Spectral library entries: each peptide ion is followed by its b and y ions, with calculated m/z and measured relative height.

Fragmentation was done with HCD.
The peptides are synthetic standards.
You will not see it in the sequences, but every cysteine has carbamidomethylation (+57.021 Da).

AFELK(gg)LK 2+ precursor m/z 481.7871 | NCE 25
> (147.113;5) [y1]
> (219.113;47) [b2]
> (260.197;10) [y2]
> (348.155;18) [b3]
> (372.734;2) [y5++]
> (446.269;24) [y6++]
> (461.239;3) [b4]
> (502.335;24) [y3]
> (615.419;44) [y4]
> (703.377;5) [b5]
> (744.461;100) [y5]
> (816.461;3) [b6]
> (891.530;5) [y6]

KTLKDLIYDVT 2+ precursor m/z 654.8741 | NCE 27
> (120.066;8) [y1]
> (219.134;17) [y2]
> (230.150;2) [b2]
> (334.161;2) [y3]
> (343.234;4) [b3]
> (406.766;2) [b7++]
> (471.329;4) [b4]
> (488.297;4) [b8++]
> (497.224;6) [y4]
> (545.811;100) [b9++]
> (586.356;7) [b5]
> (595.345;52) [b10++]
> (610.308;1) [y5]
> (699.440;7) [b6]
> (812.524;28) [b7]
> (966.514;2) [y8]
> (975.587;21) [b8]
> (1079.598;3) [y9]
> (1090.614;46) [b9]
> (1180.646;5) [y10]
> (1189.683;10) [b10]

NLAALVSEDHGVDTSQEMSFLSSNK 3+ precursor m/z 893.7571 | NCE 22
> (147.113;2) [y1]
> (228.134;47) [b2]
> (261.156;2) [y2]
> (299.171;30) [b3]
> (348.188;6) [y3]
> (370.208;26) [b4]
> (435.220;13) [y4]
> (483.293;17) [b5]
> (548.304;6) [y5]
> (582.361;13) [b6]
> (585.777;3) [y10++]
> (603.809;2) [b12++]
> (629.293;2) [y11++]
> (661.323;2) [b13++]
> (669.393;2) [b7]
> (695.372;6) [y6]
> (711.847;2) [b14++]
> (782.404;12) [y7]
> (819.392;2) [b16++]
> (883.913;14) [b17++]
> (913.445;15) [y8]
> (941.418;5) [y17++]
> (949.433;4) [b18++]
> (992.949;3) [b19++]
> (1005.939;8) [y18++]
> (1042.487;13) [y9]
> (1049.455;46) [y19++]
> (1098.989;55) [y20++]
> (1107.543;1) [b11]
> (1123.026;2) [b21++]
> (1155.531;43) [y21++]
> (1166.542;2) [b22++]
> (1170.546;6) [y10]
> (1191.050;63) [y22++]
> (1206.611;6) [b12]
> (1226.568;100) [y23++]
> (1257.578;3) [y11]
> (1321.638;2) [b13]
> (1358.626;4) [y12]
> (1422.686;3) [b14]
> (1473.653;5) [y13]
> (1509.718;2) [b15]
> (1629.742;2) [y15]
> (1637.777;1) [b16]

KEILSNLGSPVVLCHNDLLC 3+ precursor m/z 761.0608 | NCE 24
> (179.048;98) [y1]
> (292.133;29) [y2]
> (405.217;2) [y3]
> (471.766;2) [b9++]
> (484.313;1) [b4]
> (520.293;1) [b10++]
> (569.827;2) [b11++]
> (619.361;3) [b12++]
> (670.328;5) [y11++]
> (685.388;2) [b6]
> (771.345;1) [y6]
> (798.472;2) [b7]
> (824.448;1) [b15++]
> (855.493;2) [b8]
> (881.469;2) [b16++]
> (931.376;4) [y7]
> (938.983;23) [b17++]
> (942.525;8) [b9]
> (995.525;68) [b18++]
> (1044.460;5) [y8]
> (1052.067;100) [b19++]
> (1138.647;4) [b11]
> (1143.529;3) [y9]
> (1237.715;2) [b12]
> (1339.650;2) [y11]

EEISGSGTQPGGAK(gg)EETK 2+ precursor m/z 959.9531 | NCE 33
> (248.160;5) [y2]
> (259.092;18) [b2]
> (459.209;3) [b4]
> (506.246;5) [y4]
> (748.384;7) [y5]
> (761.331;3) [b8]
> (774.368;3) [y15++]
> (819.421;4) [y6]
> (876.442;7) [y7]
> (889.390;2) [b9]
> (933.464;8) [y8]
> (1030.516;100) [y9]
> (1158.575;4) [y10]
> (1259.623;4) [y11]
> (1316.644;10) [y12]
> (1403.676;4) [y13]
> (1460.698;7) [y14]
> (1547.730;6) [y15]

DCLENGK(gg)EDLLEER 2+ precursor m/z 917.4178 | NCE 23
> (175.119;26) [y1]
> (276.065;61) [b2]
> (304.162;33) [y2]
> (389.149;42) [b3]
> (433.204;73) [y3]
> (518.192;46) [b4]
> (546.288;53) [y4]
> (632.234;25) [b5]
> (658.826;15) [y10++]
> (659.372;37) [y5]
> (723.347;25) [y11++]
> (774.399;50) [y6]
> (779.889;82) [y12++]
> (859.904;76) [y13++]
> (903.442;69) [y7]
> (931.394;23) [b7]
> (1060.436;24) [b8]
> (1175.463;23) [b9]
> (1202.601;96) [y9]
> (1288.547;19) [b10]
> (1316.644;100) [y10]
> (1401.631;28) [b11]
> (1530.674;18) [b12]

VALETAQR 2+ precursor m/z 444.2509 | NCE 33
> (171.113;45) [b2]
> (175.119;31) [y1]
> (284.197;6) [b3]
> (303.178;5) [y2]
> (374.215;14) [y3]
> (475.262;79) [y4]
> (604.305;85) [y5]
> (717.389;100) [y6]
> (788.426;62) [y7]